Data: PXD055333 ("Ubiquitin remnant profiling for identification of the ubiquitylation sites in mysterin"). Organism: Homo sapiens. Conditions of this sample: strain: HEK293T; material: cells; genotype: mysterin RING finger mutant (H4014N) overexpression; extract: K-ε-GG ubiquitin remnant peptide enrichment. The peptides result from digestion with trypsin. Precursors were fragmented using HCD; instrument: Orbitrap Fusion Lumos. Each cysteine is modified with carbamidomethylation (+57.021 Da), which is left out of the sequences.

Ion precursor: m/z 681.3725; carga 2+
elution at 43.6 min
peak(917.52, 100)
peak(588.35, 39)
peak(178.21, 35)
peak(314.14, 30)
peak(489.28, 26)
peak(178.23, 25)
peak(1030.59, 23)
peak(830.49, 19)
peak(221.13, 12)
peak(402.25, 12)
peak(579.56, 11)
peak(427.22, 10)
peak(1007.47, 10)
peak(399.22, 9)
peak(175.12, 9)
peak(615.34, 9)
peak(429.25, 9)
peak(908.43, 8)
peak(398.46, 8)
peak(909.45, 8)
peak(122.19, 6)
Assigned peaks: 175.12: y1 +R, 402.25: y3 +QV, 489.28: y4 +S, 588.35: y5 +V, 830.49: y6 +K[+114.0429], 917.52: y7 +S, 1030.59: y8 +I, 314.14: b3-H2O, 427.22: b4-H2O
Peptide call: ETTISK[+114.0429]VSQVR
Confidence: 0.99
Modifications: a diglycine remnant of ubiquitin on K6; Formula: C56H100N18O21; Precursor error: -0.4 ppm; Share of listed intensity explained: 64%; Bond coverage: 7 of 10; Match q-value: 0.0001; Organism: Homo sapiens; Precursor neutral mass: 1360.730 Da